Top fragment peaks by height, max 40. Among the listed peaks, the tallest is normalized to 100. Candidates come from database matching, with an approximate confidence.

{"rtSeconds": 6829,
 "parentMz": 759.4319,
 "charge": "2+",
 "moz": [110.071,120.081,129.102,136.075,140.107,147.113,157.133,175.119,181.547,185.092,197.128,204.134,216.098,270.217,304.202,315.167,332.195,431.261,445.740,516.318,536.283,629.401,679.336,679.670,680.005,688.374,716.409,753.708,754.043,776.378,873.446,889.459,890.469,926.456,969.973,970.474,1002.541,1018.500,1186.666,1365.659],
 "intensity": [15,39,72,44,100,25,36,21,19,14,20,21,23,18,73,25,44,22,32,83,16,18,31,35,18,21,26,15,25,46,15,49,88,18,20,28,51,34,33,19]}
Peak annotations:
147.113	y(1) +K
204.134	y(2) +G
431.261	y(4) +VQ
776.378	y(7) +TED
889.459	y(8) +I
1002.541	y(9) +L
332.195	b(2) +K(+56.03)F
516.318	b(3) +K(+56.03)
629.401	b(4) +L
1186.666	b(9)
129.102	y(1)-H2O
315.167	b(2)-NH3
157.133	a(1)
304.202	a(2)
120.081	imm F
Best hit: K(+56.03)FK(+56.03)LITEDVQGK, probability 0.90
Mods: propionylation on K1 and propionylation on K3
Explained intensity: 47%
Bonds covered: 8 of 11
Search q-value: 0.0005
Protein: Small ribosomal subunit protein eS1 (RPS3A, P61247)
Measured neutral mass: 1516.849 Da
Order not shown by the fragments: K1-F2, T6-D8

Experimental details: Species listed for the study: Escherichia coli and Homo sapiens. Sample conditions: strain: A549; material: cells; treatment: 4% formaldehyde fixation; dose: 1 mM labeling reagent; time: 30 min labeling; medium: Ham's F-12K with 10% FBS. Peptides were generated by digestion with trypsin. Fragmentation was carried out by HCD, with Orbitrap Eclipse as the instrument.